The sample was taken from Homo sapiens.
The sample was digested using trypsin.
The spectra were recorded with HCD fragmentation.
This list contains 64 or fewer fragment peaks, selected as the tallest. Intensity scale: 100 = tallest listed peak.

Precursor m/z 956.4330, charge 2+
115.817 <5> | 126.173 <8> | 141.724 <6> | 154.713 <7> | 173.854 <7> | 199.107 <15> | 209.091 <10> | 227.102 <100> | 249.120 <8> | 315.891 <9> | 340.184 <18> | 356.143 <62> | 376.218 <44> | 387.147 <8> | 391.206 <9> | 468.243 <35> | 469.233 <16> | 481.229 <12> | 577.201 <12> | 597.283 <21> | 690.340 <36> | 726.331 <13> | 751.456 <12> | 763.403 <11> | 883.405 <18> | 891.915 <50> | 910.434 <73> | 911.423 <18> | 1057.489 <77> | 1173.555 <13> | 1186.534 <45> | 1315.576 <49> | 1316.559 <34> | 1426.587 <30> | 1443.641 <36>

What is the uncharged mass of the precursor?
M = (m/z − 1.00728) × 2 = 1910.851 Da.

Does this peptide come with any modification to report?
Yes, list acetylation on the N-terminus.

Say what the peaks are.
376.218 y3 +TQK, 690.340 y6 +NAE, 910.434 y8 +GY, 1057.489 y9 +F, 1186.534 y10 +E, 1315.576 y11 +E, 1443.641 y12 +Q, 891.915 y15++ +PEL, 227.102 b2 +[Acetyl]-SP, 356.143 b3 +E, 469.233 b4 +L, 597.283 b5 +Q, 726.331 b6 +E, 1426.587 y12-NH3, 883.405 y15-NH3++, 209.091 b2-H2O, 199.107 a2, 340.184 internal PEL, 387.147 internal QEE, 468.243 internal PELQ

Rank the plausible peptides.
{"[Acetyl]-SPELQEEFGYNAETQK": "confident"}